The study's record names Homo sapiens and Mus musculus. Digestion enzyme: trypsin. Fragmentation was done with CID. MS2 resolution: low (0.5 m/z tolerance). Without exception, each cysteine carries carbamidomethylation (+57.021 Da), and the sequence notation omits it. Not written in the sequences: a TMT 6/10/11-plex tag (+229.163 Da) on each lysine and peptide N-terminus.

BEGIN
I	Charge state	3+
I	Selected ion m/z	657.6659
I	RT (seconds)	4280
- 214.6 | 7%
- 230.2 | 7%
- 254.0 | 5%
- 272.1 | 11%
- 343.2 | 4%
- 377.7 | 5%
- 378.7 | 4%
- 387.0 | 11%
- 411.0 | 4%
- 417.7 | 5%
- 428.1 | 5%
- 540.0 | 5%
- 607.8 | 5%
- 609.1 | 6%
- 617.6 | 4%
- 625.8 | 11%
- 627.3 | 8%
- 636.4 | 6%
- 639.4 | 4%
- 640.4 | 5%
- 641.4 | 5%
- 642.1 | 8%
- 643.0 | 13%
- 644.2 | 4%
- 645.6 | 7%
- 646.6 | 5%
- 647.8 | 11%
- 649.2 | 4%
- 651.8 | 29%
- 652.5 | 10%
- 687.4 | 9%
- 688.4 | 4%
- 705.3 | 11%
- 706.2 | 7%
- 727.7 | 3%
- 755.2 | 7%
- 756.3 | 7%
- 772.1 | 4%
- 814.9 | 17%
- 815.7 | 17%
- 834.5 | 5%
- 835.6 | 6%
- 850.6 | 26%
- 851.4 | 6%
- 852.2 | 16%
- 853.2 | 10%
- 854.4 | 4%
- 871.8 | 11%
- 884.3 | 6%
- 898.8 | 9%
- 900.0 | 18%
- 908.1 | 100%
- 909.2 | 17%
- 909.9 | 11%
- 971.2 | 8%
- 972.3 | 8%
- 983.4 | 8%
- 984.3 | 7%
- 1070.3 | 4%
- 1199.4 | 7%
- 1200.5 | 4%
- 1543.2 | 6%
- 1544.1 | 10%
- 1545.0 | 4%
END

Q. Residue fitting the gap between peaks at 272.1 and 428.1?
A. Measured gap 156.0 versus residue mass 156.1: a match to arginine (R).

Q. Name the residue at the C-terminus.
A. Arginine, i.e. R.

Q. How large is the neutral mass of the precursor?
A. 1969.976 Da, where the mass equals 3 times (m/z − 1.00728).

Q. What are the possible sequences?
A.
* LSSTSFMSEQSERPR (confidence 0.99)

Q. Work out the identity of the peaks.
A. y2 (272.1), y3 (428.1), y3++ (214.6), y6++ (387.0), y12++ (727.7), y14++ (814.9), b1 (343.2), b5 (705.3), b6 (852.2), b7 (983.4), b8 (1070.3), b9 (1199.4), b13++ (850.6), b14++ (898.8), y2-H2O (254.0), y5-NH3 (627.3), y7-NH3 (884.3), b5-H2O (687.4), b6-H2O (834.5), parent-H2O+++ (651.8), b5-H2O isotope (688.4), b6 isotope (853.2), b9 isotope (1200.5)

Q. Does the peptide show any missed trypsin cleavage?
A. No missed sites.

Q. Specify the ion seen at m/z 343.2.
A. m/z 343.2 is b1: the first residue (L), charge 1+.

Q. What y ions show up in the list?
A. y2, y3, y6, y12 and y14.

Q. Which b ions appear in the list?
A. b1, b5, b6, b7, b8, b9, b13 and b14.